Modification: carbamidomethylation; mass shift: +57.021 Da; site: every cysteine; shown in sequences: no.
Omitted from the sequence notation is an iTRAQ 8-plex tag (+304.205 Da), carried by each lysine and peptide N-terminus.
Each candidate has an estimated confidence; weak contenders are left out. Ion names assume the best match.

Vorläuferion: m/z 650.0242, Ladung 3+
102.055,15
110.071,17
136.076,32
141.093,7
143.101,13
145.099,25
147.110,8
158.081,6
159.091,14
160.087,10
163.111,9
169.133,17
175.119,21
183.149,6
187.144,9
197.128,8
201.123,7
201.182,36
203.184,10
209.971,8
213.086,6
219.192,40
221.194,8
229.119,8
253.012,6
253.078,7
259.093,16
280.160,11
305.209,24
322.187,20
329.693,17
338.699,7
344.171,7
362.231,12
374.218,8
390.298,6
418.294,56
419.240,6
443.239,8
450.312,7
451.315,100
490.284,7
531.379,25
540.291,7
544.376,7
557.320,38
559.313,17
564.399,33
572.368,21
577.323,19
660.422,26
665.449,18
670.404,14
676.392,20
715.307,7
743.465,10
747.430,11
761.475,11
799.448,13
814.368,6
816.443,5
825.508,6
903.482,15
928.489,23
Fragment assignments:
ion	m/z
y1	175.119
y4	557.320
y5	670.404
y6	799.448
y7	928.489
b3	577.323
b4	676.392
b5	747.430
y2-NH3	344.171
y3-NH3	443.239
y4-NH3	540.291
b3-H2O	559.313
b7-H2O	903.482
imm(E)	102.055
imm(W)	159.091
Ranking: {"NASVASSVEELPVWR": 0.90}
Modifications: only the fixed ones
Chemical formula: C79[13C]7H138N23[15N]O27
Intensity explained: 24%
Bond coverage: 8 of 14
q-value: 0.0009
From protein: Sodium/glucose cotransporter 4 (C7M84_022026, A0A423UBD4)
Protein's organism: Penaeus vannamei

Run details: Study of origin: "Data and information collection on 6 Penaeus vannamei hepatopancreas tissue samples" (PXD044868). The sample was prepared from Penaeus vannamei. Digested with trypsin. Instrument for these spectra: Q Exactive HF.